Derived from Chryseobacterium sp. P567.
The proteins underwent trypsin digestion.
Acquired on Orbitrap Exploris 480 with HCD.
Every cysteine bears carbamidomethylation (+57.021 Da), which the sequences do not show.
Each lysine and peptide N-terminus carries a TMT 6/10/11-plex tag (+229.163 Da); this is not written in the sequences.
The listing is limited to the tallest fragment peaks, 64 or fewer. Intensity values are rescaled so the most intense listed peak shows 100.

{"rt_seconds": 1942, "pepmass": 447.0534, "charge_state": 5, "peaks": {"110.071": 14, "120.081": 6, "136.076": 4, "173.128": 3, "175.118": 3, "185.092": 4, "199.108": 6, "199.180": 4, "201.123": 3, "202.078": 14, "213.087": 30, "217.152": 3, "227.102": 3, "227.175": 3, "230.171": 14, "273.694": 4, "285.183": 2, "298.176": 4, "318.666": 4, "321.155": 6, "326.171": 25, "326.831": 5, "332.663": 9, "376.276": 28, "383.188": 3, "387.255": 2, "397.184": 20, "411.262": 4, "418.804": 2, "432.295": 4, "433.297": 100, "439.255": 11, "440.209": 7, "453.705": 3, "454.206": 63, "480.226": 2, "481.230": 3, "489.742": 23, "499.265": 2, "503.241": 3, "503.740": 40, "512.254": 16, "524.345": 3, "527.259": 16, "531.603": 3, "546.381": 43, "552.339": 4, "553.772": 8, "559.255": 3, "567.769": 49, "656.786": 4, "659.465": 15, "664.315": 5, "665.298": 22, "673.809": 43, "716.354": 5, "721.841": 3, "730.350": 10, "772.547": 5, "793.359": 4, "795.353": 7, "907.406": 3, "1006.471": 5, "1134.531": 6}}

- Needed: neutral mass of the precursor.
  Applying (m/z − 1.00728) × 5 yields 2230.231 Da.

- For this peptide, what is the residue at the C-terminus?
  K, lysine.

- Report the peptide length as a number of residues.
  Length: 15 residues.

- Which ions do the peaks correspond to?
  y1 +K = 376.276; y2 +G = 433.297; y2(2+) = 217.152; y3 +L = 546.381; y3(2+) = 273.694; y4 +I = 659.465; y5 +L = 772.547; b2 +CH = 527.259; b3 +H = 664.315; b3(2+) = 332.663; b4 +E = 793.359; b4(2+) = 397.184; b5 +N = 907.406; b5(2+) = 454.206; b6 +V = 1006.471; b6(2+) = 503.740; b7 +Q = 1134.531; b7(2+) = 567.769; b9(2+) +PD = 673.809; b10(2+) +I = 730.350; b7-17(2+) = 559.255; b9-17(2+) = 665.298; b10-17(2+) = 721.841; a2 = 499.265; internal PD-28 = 185.092; internal IL-28 = 199.180; internal PD = 213.087; internal IL = 227.175; internal PDI = 326.171; internal PDIL = 439.255; internal PDILI = 552.339; imm H = 110.071; cleaved tag = 230.171

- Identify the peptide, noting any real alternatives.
  1. CHHENVQPDILILGK | 0.99

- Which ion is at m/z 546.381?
  That's y3 at m/z 546.381, in other words the last 3 residues (LGK), charge 1+.